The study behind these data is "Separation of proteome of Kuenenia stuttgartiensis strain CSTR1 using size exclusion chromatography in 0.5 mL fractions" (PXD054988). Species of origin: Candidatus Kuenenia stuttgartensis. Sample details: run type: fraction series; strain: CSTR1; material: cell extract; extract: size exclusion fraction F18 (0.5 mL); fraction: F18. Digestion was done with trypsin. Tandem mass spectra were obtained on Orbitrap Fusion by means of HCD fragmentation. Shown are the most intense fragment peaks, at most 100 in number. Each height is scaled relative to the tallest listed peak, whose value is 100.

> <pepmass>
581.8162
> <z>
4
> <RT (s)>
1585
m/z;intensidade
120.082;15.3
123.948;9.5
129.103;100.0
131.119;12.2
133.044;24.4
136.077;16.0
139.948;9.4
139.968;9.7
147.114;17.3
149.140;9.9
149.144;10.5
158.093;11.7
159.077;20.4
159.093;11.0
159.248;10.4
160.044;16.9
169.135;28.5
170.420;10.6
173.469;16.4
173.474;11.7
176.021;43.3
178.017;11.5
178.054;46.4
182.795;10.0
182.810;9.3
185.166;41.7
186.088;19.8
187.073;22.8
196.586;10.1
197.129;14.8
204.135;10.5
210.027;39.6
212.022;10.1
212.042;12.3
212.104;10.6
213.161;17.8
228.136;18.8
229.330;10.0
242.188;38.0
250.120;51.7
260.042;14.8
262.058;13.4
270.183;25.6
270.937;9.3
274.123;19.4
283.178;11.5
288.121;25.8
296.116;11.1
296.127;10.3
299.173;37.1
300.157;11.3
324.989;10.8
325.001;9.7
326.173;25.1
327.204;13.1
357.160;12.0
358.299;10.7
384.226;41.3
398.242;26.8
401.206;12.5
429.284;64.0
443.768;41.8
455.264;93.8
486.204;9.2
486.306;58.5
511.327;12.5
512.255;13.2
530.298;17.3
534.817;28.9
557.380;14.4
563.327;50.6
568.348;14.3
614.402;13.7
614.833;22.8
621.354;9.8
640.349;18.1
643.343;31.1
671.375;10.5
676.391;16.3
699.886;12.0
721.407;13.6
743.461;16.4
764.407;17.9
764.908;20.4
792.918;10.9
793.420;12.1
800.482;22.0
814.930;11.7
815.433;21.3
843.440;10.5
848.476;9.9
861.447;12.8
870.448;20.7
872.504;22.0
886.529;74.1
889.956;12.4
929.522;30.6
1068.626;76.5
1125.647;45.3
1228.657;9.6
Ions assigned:
147.114 → y1 +K
429.284 → y4 +PGK
557.380 → y5 +K
743.461 → y6 +W
872.504 → y7 +E
1068.626 → y9 +PV
534.817 → y9^2+
1228.657 → y10 +C[+57.0215]
614.833 → y10^2+
671.375 → y11^2+ +L
764.407 → y13^2+ +GE
814.930 → y14^2+ +T
270.183 → b2 +[+57.0215]-VL
384.226 → b3 +N
455.264 → b4 +A
568.348 → b5 +L
870.448 → y15-17^2+
129.103 → a1
242.188 → a2
283.178 → int(KPG)
288.121 → int(TGE)
299.173 → int(LNA)
300.157 → int(GEL)
326.173 → int(PVE)
357.160 → int(C[+57.0215]PV)
401.206 → int(TGEL)
486.204 → int(C[+57.0215]PVE)
512.255 → int(PVEW)
640.349 → int(PVEWK)
133.044 → C(cam) immonium
159.093 → W immonium
764.908 → y13^2+ isotope
815.433 → y14^2+ isotope
Assignment: [+57.0215]-VLNALQTGELC[+57.0215]PVEWKPGKK, probability 0.70
Precursor neutral mass: 2323.236 Da